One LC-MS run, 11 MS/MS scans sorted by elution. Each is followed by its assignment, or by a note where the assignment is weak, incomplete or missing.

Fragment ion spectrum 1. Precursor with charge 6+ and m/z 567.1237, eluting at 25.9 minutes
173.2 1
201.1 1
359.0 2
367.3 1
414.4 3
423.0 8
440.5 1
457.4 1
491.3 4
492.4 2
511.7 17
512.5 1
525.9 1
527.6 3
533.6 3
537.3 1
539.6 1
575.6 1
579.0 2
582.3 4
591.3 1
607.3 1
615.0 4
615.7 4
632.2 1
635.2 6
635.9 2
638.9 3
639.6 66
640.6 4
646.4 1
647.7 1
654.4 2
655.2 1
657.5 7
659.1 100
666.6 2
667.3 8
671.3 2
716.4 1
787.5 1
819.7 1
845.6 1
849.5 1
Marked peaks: none
ID: no reliable match
Precursor neutral mass: 3396.699 Da

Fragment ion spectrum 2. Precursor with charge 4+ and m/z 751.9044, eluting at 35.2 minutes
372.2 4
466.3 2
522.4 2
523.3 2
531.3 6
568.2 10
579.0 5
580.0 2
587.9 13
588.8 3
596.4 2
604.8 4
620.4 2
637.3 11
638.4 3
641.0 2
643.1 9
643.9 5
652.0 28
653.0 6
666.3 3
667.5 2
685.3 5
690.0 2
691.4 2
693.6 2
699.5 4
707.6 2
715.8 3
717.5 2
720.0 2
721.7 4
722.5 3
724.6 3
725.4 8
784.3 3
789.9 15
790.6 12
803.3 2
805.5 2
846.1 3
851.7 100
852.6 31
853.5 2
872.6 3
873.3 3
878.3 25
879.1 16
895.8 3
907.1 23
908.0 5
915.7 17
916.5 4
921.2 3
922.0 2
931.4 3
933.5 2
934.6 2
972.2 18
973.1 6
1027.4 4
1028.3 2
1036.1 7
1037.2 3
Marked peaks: y6 (699.5) | y16++ (851.7) | y16+++ (568.2) | y17++ +Q (915.7) | y18++ +L (972.2) | y19++ +Q (1036.1) | y22+++ +PAQ (789.9) | y25+++ +PPA (878.3) | b3 +NKE (372.2) | b6 +PPA (637.3) | b9 +PAQ (933.5) | b11++ +QL (587.9) | b12++ +Q (652.0) | b6 iso1 (638.4)
ID: NKEPPAPAQQLQPQPVAVQGPEPARVEK as its M+1 isotope
Est. probability: 75%
Precursor neutral mass: 3003.588 Da (M+1 peak)

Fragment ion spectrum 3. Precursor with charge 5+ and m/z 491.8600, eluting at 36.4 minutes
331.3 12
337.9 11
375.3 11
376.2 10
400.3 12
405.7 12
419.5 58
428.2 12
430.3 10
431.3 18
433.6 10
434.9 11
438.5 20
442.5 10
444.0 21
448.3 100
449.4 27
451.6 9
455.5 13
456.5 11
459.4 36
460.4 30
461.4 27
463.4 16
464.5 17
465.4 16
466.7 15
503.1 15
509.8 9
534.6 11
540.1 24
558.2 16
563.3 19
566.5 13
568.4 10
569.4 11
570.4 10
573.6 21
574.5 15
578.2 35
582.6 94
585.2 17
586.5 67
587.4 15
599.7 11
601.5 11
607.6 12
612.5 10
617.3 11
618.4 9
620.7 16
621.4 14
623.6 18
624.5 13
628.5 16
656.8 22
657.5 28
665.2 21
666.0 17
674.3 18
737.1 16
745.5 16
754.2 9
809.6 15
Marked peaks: y4 (459.4) | y6 +SQ (674.3) | y7++ +Y (419.5) | y10++ +DC[Carbamidomethyl]Q (620.7) | y14+++ (586.5) | b5 (585.2) | b11++ (665.2) | b12++ +C[Carbamidomethyl] (745.5) | b13++ +Q (809.6)
ID: KPLM[Oxidation]VIHHLEDC[Carbamidomethyl]QYSQALKK as its M+1 isotope
Est. probability: 98%
Calculated monoisotopic mass: 2453.2559 Da
Precursor neutral mass: 2454.264 Da (M+1 peak)

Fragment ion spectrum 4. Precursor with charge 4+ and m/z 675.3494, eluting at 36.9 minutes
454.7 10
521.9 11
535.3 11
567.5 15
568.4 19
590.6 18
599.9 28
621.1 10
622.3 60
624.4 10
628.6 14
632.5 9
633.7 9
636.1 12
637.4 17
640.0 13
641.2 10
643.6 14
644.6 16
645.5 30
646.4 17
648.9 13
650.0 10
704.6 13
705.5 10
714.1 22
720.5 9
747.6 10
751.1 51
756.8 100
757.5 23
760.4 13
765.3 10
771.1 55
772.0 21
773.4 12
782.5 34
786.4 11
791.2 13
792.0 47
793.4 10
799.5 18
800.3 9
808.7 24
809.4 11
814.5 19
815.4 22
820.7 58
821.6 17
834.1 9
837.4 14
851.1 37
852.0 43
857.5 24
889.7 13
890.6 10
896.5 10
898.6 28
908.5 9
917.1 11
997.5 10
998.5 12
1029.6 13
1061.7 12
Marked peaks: y12++ (714.1) | y13++ +H (782.5) | y14++ +H (851.1) | y17++ +MII (1029.6) | y19+++ +PL (756.8) | b9 (998.5) | b10++ +H (568.4) | b13++ +HLD (751.1) | b14++ +E (815.4) | b20+++ (771.1)
ID: TSNKPLMIIHHLDEC[Carbamidomethyl]PHSQ[Deamidated]ALKK
Est. probability: 70%
Not ruled out: TSNKPLMIIHHLDEC[Carbamidomethyl]PHSQALKK as its M+1 isotope [5%]
Deamidation and a 13C precursor both add about 1 Da.
Precursor neutral mass: 2697.368 Da

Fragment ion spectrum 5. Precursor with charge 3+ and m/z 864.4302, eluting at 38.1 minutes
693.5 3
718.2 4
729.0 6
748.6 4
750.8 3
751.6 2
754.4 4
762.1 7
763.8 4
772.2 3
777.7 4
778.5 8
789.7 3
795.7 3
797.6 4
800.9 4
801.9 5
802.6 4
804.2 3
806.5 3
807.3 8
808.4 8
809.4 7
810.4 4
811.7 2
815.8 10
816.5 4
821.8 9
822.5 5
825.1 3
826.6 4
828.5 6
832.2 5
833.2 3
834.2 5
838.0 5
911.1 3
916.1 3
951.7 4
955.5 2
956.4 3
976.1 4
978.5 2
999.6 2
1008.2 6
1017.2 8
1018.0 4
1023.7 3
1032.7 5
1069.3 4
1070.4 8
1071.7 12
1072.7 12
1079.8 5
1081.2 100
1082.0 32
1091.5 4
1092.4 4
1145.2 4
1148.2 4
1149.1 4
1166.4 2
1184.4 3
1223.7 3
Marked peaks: y9 (1091.5) | y18++ (1081.2) | b21+++ (815.8)
ID: TSNKPLMIIHHLDEC[Carbamidomethyl]PHSQALK with a sodium ion in place of a proton (+21.982 Da) (unlocalised)
Est. probability: 90%
Precursor neutral mass: 2590.269 Da

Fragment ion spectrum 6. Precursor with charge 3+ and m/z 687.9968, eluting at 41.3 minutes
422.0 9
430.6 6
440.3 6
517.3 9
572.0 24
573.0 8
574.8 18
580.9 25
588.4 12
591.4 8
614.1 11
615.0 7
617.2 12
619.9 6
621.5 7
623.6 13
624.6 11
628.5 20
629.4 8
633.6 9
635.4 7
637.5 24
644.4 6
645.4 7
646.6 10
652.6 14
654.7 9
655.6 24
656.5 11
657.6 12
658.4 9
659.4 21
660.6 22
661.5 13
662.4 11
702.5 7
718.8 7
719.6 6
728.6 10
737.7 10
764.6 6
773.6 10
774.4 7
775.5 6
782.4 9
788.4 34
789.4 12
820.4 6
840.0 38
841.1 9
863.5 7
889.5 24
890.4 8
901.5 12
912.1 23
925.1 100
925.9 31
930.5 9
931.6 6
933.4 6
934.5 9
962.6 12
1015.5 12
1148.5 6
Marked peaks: y4 (517.3) | y5 +A (588.4) | y6 +A (659.4) | y7 +E (788.4) | y8 +I (901.5) | b7++ (430.6) | b11++ (702.5) | b13++ +AA (773.6) | b5-H2O (591.4) | b13-H2O++ (764.6) | y7 iso1 (789.4)
ID: HTLEQHNWN[Deamidated]IEAAVQDR
Est. probability: 30%
Not ruled out: HTLEQHN[Deamidated]WNIEAAVQDR [30%]; HTLEQ[Deamidated]HNWNIEAAVQDR [15%]; HTLEQHNWNIEAAVQDR as its M+1 isotope [10%]
Precursor neutral mass: 2060.969 Da

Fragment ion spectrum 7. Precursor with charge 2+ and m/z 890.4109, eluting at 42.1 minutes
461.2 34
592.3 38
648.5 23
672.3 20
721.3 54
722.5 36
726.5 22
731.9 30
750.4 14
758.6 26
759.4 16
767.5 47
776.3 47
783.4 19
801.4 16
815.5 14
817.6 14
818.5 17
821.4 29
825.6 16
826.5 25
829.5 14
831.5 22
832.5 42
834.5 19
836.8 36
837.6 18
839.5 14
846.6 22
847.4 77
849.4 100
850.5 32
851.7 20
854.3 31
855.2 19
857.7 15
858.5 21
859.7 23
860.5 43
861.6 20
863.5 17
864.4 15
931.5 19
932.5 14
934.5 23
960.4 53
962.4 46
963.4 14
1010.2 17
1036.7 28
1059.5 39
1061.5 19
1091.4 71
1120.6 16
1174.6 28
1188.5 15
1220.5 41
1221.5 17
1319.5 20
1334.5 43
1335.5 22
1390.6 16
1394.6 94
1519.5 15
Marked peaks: y4 (461.2) | y5 +M (592.3) | y6 +E (721.3) | y7 +Q (849.4) | y8 +I (962.4) | y9 +E (1091.4) | y10 +E (1220.5) | y11 +N (1334.5) | y12++ +Q (731.9) | y13++ +A (767.5) | b8 (931.5) | b9 +Q (1059.5) | b10 +E (1188.5) | b11 +M (1319.5) | b12 +A (1390.6) | b6-NH3 (672.3) | b7-NH3 (801.4) | y7 iso1 (850.5) | b8 iso1 (932.5) | y8 iso1 (963.4) | y10 iso1 (1221.5) | y11 iso1 (1335.5)
ID: VFAQNEEIQEMAQ[Deamidated]NK
Est. probability: 65%
Not ruled out: VFAQNEEIQEMAQN[Deamidated]K [30%]
The fragments leave the site open.
Precursor neutral mass: 1778.807 Da

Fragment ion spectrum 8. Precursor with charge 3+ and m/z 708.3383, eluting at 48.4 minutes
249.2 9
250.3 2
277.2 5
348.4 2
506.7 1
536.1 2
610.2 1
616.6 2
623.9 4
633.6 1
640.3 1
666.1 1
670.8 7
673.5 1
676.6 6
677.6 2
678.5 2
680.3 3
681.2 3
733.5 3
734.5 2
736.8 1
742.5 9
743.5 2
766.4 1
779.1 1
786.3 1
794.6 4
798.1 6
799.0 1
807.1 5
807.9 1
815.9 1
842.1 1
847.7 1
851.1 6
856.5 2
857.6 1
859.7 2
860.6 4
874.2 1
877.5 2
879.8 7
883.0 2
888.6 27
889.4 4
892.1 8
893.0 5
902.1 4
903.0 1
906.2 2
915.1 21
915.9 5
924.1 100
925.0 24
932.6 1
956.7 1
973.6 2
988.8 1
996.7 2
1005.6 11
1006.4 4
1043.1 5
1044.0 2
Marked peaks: y14++ (807.1) | y15++ +Y (888.6) | y16++ +A (924.1) | y17++ +Y (1005.6) | b2 +LY (277.2) | b11++ (623.9) | b12++ +L (680.3) | b14++ +LD (794.6) | y16-H2O++ (915.1) | a2 (249.2)
ID: LYAYEPADTALLLDNM[Oxidation]KK with a calcium ion in place of two protons (+37.947 Da); the site is not settled
Est. probability: 40%
Precursor neutral mass: 2121.993 Da

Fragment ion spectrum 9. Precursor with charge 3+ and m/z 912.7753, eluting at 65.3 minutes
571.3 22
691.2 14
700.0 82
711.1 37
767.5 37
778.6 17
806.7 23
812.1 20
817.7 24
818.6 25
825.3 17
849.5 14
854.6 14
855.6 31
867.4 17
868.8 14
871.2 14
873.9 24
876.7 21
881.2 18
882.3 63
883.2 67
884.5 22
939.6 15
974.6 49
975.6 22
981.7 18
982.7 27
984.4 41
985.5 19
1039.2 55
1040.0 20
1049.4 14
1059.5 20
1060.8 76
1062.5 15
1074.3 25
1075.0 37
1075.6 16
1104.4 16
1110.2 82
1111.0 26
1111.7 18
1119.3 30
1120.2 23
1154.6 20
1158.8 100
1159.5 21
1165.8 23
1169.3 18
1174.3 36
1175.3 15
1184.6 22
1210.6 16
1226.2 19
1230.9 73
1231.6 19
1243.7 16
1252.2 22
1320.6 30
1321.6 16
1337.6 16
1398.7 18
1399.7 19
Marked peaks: none
ID: no peptide assigned
Precursor neutral mass: 2735.304 Da

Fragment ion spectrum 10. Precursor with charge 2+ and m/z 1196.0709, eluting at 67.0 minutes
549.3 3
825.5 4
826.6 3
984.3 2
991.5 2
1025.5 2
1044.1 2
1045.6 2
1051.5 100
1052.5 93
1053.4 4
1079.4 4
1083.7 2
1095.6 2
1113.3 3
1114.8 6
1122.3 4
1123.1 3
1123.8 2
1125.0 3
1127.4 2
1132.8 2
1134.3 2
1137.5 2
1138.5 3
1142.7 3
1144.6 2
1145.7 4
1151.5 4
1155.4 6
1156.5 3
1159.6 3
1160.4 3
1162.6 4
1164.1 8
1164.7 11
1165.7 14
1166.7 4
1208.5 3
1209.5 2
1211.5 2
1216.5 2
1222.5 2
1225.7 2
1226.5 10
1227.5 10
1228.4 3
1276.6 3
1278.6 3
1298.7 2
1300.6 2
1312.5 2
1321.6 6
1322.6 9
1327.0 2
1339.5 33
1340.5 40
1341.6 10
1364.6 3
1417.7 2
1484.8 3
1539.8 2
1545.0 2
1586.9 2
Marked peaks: y9 (1165.7) | y10 +L (1278.6) | b8 (984.3) | b9 +E (1113.3) | b10 +L (1226.5) | b11 +I (1339.5) | b10-H2O (1208.5) | b11-H2O (1321.6) | b11-NH3 (1322.6) | y9 iso1 (1166.7) | b10-H2O iso1 (1209.5)
ID: VFIM[Oxidation]DSC[Carbamidomethyl]DELIPEYLN[Deamidated]FIR
Est. probability: 35%
Precursor neutral mass: 2390.127 Da

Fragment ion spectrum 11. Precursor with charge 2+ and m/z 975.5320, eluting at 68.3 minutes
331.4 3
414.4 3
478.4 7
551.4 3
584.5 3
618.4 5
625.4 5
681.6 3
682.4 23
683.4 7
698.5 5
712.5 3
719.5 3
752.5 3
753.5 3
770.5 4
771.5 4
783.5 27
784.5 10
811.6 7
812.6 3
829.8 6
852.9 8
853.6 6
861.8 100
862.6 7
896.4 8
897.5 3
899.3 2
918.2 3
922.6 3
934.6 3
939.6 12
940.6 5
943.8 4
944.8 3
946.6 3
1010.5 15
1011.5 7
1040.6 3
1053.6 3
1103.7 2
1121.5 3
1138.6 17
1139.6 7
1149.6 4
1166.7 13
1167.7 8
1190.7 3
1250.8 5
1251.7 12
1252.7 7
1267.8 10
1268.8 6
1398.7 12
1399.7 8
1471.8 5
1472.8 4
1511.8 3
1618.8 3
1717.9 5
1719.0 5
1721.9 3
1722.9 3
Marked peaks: y3 +VGR (331.4) | y4 +M[Oxidation] (478.4) | y5 +F (625.4) | y6 +G (682.4) | y7 +T (783.5) | y8 +I (896.4) | y9 +N (1010.5) | y10 +Q (1138.6) | y11 +L (1251.7) | y12 +F (1398.7) | y13 +L (1511.8) | y15 +PL (1721.9) | y15++ (861.8) | y16++ +I (918.2) | b5 (551.4) | b6 +F (698.5) | b7 +L (811.6) | b8 +Q (939.6) | b9 +N (1053.6) | b10 +I (1166.7) | b11 +T (1267.8) | b13 +GF (1471.8) | b14 +M[Oxidation] (1618.8) | b15 +V (1717.9) | y10-NH3 (1121.5) | b6-NH3 (681.6) | b8-NH3 (922.6) | b10-NH3 (1149.6) | b11-NH3 (1250.8) | y6 iso1 (683.4) | y7 iso1 (784.5) | b7 iso1 (812.6) | y8 iso1 (897.5) | b8 iso1 (940.6) | y9 iso1 (1011.5) | y10 iso1 (1139.6) | b10 iso1 (1167.7) | y11 iso1 (1252.7) | b11 iso1 (1268.8) | y12 iso1 (1399.7) | b13 iso1 (1472.8) | b15 iso1 (1719.0) | y15 iso1 (1722.9)
ID: NIPLLFLQNITGFM[Oxidation]VGR as its M+1 isotope
Est. probability: 90%
Calculated monoisotopic mass: 1948.0604 Da
Precursor neutral mass: 1949.049 Da (M+1 peak)

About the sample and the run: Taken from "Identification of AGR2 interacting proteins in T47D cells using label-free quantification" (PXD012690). Material from Homo sapiens was analysed. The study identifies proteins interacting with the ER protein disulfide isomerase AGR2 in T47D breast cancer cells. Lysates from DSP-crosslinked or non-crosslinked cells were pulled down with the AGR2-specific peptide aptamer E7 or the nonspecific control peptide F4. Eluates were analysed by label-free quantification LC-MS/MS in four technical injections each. Recorded for this sample: strain: T47D; material: cell lysate pull-down eluate; medium: DMEM high glucose with 10% fetal bovine serum. Proteins were cut into peptides with trypsin. Instrument and fragmentation method: LTQ Orbitrap Velos, CID. MS2 resolution: low (0.5 m/z tolerance).